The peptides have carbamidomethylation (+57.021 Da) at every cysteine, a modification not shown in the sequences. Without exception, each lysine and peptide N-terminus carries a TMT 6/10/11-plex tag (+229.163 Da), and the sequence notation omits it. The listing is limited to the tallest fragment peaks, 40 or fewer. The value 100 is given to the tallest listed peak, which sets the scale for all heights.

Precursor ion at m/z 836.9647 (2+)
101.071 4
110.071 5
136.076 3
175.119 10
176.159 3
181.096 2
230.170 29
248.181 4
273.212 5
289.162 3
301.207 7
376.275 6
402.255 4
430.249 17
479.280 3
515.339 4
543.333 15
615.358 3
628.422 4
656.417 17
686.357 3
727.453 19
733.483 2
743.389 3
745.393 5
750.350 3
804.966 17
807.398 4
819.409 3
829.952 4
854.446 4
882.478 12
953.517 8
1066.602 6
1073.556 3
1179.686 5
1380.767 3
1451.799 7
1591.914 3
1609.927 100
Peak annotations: y1 +R at 175.119 | y6 at 615.358 | b1 +A at 301.207 | b2 +E at 430.249 | b3 +L at 543.333 | b4 +L at 656.417 | b5 +A at 727.453 | y9-CH4SO at 882.478 | y10-CH4SO at 953.517 | y11-CH4SO at 1066.602 | y12-CH4SO at 1179.686 | a1 at 273.212 | a2 at 402.255 | a3 at 515.339 | a4 at 628.422 | p-CH4SO++ at 804.966 | imm Q at 101.071 | cleaved tag at 230.170
Sequence: AELLAPM[Oxidation]SAIAGQR
Estimated confidence: 0.99
PTMs: oxidation on M7 | Formula: C69[13C]4H126N19[15N]O22S | Error: -1.9 ppm | Cleavages seen: 7 of 13 | From protein: Alanine dehydrogenase 1 (ald1, P63478) | Protein positions: 124-137 | Stretches of unproven order: P6-S8, A9-Q13

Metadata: The specimen is from Staphylococcus aureus. Conditions of this sample: tmt mix: ticagrelor doses and temperatures (2D thermal proteome profiling). Peptides were generated by digestion with trypsin. Source instrument: Q Exactive.